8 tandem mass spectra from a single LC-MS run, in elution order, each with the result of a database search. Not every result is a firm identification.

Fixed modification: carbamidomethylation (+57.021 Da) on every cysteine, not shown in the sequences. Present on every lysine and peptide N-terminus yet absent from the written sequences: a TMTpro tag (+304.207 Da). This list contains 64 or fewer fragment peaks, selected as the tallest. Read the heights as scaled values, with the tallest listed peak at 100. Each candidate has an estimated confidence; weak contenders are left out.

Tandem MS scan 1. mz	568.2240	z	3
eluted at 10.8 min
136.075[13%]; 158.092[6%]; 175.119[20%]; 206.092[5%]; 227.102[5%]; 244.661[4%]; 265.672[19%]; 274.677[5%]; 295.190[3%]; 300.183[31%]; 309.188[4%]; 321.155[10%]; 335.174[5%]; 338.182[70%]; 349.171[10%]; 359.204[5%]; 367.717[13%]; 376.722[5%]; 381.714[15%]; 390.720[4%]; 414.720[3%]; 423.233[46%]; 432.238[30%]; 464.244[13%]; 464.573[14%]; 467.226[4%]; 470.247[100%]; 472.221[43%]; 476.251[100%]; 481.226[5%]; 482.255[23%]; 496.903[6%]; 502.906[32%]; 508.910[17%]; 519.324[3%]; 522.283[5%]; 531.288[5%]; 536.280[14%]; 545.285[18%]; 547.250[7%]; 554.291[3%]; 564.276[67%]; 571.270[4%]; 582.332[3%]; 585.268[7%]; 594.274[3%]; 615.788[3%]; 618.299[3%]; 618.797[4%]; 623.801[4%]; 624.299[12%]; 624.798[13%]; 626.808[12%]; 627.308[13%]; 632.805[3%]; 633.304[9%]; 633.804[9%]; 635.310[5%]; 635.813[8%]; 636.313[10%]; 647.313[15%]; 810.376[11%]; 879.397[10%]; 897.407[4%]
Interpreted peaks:
175.119  y1
338.182  y2
467.226  y3
564.276  y4
158.092  y1-NH3
321.155  y2-NH3
547.250  y4-NH3
647.313  y5-H3PO4
810.376  y6-H3PO4
265.672  b2-H3PO4^2
349.171  b3-H3PO4^2
136.075  Y immonium
Call: S[Phospho]RS[Phospho]YT[Phospho]PEYR
Conf.: 90%
Other contenders: S[Phospho]RSY[Phospho]T[Phospho]PEYR, 5%

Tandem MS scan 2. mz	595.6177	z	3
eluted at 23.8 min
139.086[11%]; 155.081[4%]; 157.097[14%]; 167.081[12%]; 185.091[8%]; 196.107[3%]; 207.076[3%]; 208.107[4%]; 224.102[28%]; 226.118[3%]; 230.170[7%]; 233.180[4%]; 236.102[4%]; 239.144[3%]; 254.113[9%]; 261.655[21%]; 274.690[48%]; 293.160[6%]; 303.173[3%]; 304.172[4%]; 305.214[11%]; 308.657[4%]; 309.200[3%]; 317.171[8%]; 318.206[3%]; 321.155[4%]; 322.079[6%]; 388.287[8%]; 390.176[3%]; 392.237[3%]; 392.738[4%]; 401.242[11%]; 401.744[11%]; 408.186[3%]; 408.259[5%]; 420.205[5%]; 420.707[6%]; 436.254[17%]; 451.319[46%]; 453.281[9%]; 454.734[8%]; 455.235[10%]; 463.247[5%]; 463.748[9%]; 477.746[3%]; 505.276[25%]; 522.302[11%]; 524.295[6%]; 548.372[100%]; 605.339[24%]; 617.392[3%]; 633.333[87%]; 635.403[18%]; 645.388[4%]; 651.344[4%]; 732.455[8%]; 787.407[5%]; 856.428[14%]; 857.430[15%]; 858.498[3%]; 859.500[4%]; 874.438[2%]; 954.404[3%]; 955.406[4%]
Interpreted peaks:
451.319  y1
548.372  y2
274.690  y2^2
635.403  y3
318.206  y3^2
732.455  y4
436.254  b1
617.392  y3-H2O
309.200  y3-H2O^2
401.242  y5-H3PO4^2
858.498  y6-H3PO4
505.276  b2-H3PO4
633.333  b3-H3PO4
787.407  b5-H3PO4
954.404  b6-H3PO4
408.259  a1
155.081  int PG
157.097  int PS-CO
167.081  int PS-H2O
185.091  int PS
226.118  int QP
322.079  int PGS[Phospho]
305.214  intact tag
401.744  y5-H3PO4^2 13C
859.500  y6-H3PO4 13C
955.406  b6-H3PO4 13C
Call: MS[Phospho]QPGS[Phospho]PSPK picked at isotope +1
Conf.: 99%
Other contenders: nothing close

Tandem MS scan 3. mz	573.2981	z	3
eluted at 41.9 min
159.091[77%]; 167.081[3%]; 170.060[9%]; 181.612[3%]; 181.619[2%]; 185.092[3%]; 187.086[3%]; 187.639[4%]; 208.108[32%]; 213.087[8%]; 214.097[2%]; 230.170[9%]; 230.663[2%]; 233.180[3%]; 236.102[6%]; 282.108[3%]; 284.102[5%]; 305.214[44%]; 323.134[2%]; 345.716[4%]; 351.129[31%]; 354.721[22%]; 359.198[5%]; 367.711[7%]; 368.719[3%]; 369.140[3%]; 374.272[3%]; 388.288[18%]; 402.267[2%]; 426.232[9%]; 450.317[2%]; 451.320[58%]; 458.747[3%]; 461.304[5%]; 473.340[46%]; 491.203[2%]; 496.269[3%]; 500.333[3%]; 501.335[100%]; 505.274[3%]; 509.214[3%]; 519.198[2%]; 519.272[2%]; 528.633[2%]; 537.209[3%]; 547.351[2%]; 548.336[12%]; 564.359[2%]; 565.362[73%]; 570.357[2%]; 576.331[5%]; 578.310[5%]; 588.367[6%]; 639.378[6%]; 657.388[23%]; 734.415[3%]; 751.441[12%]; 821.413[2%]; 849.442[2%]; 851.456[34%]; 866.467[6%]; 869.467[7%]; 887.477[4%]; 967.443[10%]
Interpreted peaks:
451.320  y1
565.362  y2
751.441  y3
866.467  y4
402.267  b1
501.335  b2
588.367  b3
967.443  b6
547.351  y2-H2O
548.336  y2-NH3
734.415  y3-NH3
367.711  y3-NH3^2
849.442  y4-NH3
570.357  b3-H2O
657.388  b4-H3PO4
869.467  b6-H3PO4
374.272  a1
473.340  a2
185.092  int PD-CO
213.087  int PD
159.091  W immonium
305.214  intact tag
Call: PVSS[Phospho]PDWNK
Conf.: 98%
Other contenders: nothing close

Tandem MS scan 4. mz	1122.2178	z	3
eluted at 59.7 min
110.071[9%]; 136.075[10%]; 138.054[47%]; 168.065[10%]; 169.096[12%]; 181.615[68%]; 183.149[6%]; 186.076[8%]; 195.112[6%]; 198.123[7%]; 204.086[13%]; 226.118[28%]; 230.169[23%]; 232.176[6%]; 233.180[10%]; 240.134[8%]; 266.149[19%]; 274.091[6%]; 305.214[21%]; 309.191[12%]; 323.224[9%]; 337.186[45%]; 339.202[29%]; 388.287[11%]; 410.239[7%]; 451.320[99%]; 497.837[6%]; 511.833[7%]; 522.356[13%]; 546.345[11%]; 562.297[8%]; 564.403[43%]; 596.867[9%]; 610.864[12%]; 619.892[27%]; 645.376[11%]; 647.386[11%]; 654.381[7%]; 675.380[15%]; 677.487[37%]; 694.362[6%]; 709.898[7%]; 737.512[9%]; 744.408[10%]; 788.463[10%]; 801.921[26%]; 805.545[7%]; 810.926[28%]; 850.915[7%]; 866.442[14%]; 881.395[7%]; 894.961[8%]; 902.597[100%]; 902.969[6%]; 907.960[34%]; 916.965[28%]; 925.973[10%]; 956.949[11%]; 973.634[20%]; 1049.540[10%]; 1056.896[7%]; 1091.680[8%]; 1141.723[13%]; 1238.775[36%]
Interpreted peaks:
451.320  y1
564.403  y2
677.487  y3
805.545  y4
902.597  y5
973.634  y6
1141.723  y8
1238.775  y9
619.892  y9^2
737.512  b1
511.833  b3^2
1091.680  b4-H3PO4
546.345  b4-H3PO4^2
610.864  b5-H3PO4^2
654.381  b6-H3PO4^2
694.362  b6-H2O^2
240.134  int PAA
266.149  int PPA
337.186  int PPAA
339.202  int PQL
410.239  int APQL
562.297  int PPAAPQ
305.214  intact tag
Call: KRES[Phospho]ESES[Phospho]DET[Phospho]PPAAPQLIK
Conf.: 45%
Other contenders: KRES[Phospho]ES[Phospho]ESDET[Phospho]PPAAPQLIK, 25%; KRES[Phospho]ES[Phospho]ES[Phospho]DETPPAAPQLIK, 25%

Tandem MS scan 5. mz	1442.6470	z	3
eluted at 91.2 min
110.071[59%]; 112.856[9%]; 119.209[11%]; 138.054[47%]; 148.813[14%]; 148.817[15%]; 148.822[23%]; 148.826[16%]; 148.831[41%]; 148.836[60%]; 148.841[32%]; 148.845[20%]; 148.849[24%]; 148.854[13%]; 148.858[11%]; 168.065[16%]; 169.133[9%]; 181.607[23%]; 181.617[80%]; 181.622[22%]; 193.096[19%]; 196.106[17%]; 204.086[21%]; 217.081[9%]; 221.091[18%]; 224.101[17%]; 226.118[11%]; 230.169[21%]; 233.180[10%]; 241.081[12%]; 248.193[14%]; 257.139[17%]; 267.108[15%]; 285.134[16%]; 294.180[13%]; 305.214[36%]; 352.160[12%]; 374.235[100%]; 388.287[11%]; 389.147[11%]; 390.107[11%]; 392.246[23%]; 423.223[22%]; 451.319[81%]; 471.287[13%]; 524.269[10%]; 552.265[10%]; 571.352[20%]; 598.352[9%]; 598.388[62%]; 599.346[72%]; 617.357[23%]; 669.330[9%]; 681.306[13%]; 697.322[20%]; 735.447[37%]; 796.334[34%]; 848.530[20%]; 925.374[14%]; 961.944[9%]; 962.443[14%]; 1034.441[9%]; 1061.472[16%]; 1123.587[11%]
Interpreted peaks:
451.319  y1
598.388  y2
735.447  y3
848.530  y4
1123.587  y6
697.322  b3
471.287  b2-H3PO4
599.346  b3-H3PO4
961.944  b14-H3PO4^2
669.330  a3
294.180  int PPV
389.147  int CLD
390.107  int NCD
423.223  int PPVE
552.265  int PPVEE
681.306  int PPVEEE
110.071  H immonium
305.214  intact tag
962.443  b14-H3PO4^2 13C
Call: S[Phospho]PQPPVEEEDEHFDDTVVCLDTYNCDLHFK picked at isotope +2
Conf.: 90%
Other contenders: nothing close

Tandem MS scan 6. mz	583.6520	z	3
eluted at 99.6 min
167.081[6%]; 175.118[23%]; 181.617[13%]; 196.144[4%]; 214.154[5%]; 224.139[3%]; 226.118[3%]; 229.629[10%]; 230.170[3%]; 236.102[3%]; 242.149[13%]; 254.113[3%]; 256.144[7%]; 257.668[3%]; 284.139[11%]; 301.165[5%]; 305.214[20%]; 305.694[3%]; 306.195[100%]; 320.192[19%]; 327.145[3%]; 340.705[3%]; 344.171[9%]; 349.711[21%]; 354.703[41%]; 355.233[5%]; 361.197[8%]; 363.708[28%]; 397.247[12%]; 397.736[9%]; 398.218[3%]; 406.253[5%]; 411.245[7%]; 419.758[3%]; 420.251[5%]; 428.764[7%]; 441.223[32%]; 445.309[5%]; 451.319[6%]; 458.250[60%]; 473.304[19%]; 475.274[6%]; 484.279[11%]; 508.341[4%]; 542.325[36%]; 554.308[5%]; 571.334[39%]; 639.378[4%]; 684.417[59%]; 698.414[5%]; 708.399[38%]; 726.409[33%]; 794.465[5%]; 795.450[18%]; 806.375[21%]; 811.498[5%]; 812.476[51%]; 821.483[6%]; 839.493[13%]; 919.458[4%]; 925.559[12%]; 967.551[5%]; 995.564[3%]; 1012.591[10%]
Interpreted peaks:
175.118  y1
361.197  y2
458.250  y3
229.629  y3^2
571.334  y4
684.417  y5
812.476  y6
925.559  y7
1012.591  y8
473.304  b2
344.171  y2-NH3
441.223  y3-NH3
554.308  y4-NH3
795.450  y6-NH3
995.564  y8-NH3
542.325  b3-H3PO4
639.378  b4-H3PO4
726.409  b5-H3PO4
806.375  b5-H2O
839.493  b6-H3PO4
919.458  b6-H2O
967.551  b7-H3PO4
445.309  a2
214.154  int LQ-CO
242.149  int LQ
256.144  int PW-CO
284.139  int PW
355.233  int LQL
305.214  intact tag
Call: PAS[Phospho]PSLQLLPWR
Conf.: 99%
Other contenders: nothing close

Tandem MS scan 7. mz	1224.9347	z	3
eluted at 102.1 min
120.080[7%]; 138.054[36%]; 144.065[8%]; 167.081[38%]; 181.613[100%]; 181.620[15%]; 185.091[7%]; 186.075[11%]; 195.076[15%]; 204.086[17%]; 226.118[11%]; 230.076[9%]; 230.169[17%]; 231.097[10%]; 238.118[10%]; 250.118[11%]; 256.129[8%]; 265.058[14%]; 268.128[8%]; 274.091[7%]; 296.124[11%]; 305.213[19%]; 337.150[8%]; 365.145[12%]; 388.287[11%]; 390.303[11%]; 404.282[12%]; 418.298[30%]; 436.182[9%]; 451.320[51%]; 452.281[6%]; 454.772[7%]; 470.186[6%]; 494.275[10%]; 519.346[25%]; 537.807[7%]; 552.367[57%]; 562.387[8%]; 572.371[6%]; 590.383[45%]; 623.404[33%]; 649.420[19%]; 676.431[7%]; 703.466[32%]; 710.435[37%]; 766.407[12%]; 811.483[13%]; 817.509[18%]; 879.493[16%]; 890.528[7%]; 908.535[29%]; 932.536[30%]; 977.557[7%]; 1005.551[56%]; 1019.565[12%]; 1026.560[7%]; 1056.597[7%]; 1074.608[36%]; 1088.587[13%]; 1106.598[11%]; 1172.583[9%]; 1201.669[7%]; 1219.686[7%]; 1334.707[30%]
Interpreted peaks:
451.320  y1
552.367  y2
623.404  y3
710.435  y4
811.483  y5
908.535  y6
454.772  y6^2
1172.583  y8
418.298  b1
519.346  b2
590.383  b3
703.466  b4
817.509  b5
932.536  b6
1019.565  b7
1106.598  b8
1219.686  b9
1334.707  b10
890.528  y6-H2O
977.557  y7-H3PO4
1074.608  y8-H3PO4
537.807  y8-H3PO4^2
572.371  b3-H2O
1088.587  b8-H2O
1201.669  b9-H2O
390.303  a1
562.387  a3
230.076  int ND
265.058  int PS[Phospho]
305.213  intact tag
Call: LTALNDSSLDLSMDSDNSMSVPS[Phospho]PTSATK
Conf.: 90%
Other contenders: nothing close

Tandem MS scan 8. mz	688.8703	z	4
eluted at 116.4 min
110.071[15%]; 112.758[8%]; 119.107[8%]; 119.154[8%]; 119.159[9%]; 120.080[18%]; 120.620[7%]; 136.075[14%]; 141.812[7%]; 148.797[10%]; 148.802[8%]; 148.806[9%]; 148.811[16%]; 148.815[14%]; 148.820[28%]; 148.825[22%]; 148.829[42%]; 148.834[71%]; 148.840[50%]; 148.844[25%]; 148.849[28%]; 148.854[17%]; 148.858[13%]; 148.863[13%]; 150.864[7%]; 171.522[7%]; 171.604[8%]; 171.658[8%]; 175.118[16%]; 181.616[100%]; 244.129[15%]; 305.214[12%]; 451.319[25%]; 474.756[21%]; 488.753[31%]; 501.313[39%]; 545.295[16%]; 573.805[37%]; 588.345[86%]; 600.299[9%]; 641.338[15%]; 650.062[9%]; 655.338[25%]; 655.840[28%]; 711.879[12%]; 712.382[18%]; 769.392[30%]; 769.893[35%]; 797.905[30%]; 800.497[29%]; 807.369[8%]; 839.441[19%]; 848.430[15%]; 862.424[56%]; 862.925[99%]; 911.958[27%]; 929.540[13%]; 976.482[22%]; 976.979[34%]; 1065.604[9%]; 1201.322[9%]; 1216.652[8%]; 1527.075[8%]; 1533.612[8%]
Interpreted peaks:
175.118  y1
501.313  y5
588.345  y6
800.497  y8
929.540  y9
839.441  b5
488.753  b6^2
545.295  b7^2
573.805  b8^2
655.338  b9^2
711.879  b10^2
769.392  b11^2
797.905  b12^2
862.424  b13^2
911.958  b14^2
244.129  int VSG
110.071  H immonium
120.080  F immonium
136.075  Y immonium
305.214  intact tag
655.840  b9^2 13C
712.382  b10^2 13C
769.893  b11^2 13C
862.925  b13^2 13C
Call: AVCGFHLGYLDGEVELVSGVVAR picked at isotope +1
Conf.: 99%
Other contenders: nothing close

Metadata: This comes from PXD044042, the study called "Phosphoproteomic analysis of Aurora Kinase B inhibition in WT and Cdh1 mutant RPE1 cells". Origin (species): Homo sapiens. Conditions of this sample: strain: RPE1; material: cells; tmt mix: wild type and Cdh1 mutant, barasertib and untreated. Proteins were cut into peptides with trypsin. Acquisition: HCD on Orbitrap Eclipse.